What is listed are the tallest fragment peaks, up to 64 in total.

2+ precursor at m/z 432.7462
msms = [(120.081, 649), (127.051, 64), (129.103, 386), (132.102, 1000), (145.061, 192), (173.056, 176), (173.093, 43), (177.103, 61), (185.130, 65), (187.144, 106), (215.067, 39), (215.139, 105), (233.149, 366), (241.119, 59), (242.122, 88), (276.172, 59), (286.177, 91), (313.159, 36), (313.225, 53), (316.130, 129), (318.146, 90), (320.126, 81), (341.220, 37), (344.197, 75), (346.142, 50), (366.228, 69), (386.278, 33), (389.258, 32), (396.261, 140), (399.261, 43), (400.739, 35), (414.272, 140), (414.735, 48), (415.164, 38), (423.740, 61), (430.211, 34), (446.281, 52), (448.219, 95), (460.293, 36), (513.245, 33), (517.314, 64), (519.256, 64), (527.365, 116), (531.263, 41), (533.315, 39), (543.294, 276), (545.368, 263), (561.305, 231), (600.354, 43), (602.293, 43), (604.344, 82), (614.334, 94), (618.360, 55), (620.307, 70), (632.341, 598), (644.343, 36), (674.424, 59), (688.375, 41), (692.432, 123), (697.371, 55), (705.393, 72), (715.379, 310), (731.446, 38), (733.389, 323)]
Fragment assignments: 132.102 -> y1 | 233.149 -> y2 | 545.368 -> y5 | 692.432 -> y6 | 173.056 -> b2 | 320.126 -> b3 | 448.219 -> b4 | 561.305 -> b5 | 632.341 -> b6 | 733.389 -> b7 | 215.139 -> y2-H2O | 286.177 -> y3-H2O | 399.261 -> y4-H2O | 674.424 -> y6-H2O | 731.446 -> y7-H2O | 366.228 -> y7-H2O²⁺ | 430.211 -> b4-H2O | 543.294 -> b5-H2O | 614.334 -> b6-H2O | 715.379 -> b7-H2O | 145.061 -> a2 | 604.344 -> a6 | 705.393 -> a7 | 423.740 -> prec-H2O²⁺ | 173.093 -> internal-AT | 185.130 -> internal-LA | 276.172 -> internal-FK | 313.225 -> internal-KLA | 389.258 -> internal-FKL | 414.272 -> internal-KLAT | 460.293 -> internal-FKLA | 120.081 -> imm F
Candidate peptides:
1. DGFKLATI | 0.75
2. DGFKLATL | 0.25
Measured neutral mass: 863.478 Da

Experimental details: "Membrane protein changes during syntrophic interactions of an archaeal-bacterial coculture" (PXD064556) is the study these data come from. Species in the dataset: Nitratidesulfovibrio vulgaris str. Hildenborough and Methanococcus maripaludis S2. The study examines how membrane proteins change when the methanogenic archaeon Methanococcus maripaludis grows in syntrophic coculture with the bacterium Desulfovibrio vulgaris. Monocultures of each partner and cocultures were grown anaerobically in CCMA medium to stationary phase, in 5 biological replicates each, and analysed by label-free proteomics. Sample details: treatment: monoculture; material: whole cells; medium: CCMA medium, anaerobic, 37 °C; time: stationary phase. Digestion enzyme: trypsin. Instrument: Orbitrap Exploris 480, HCD.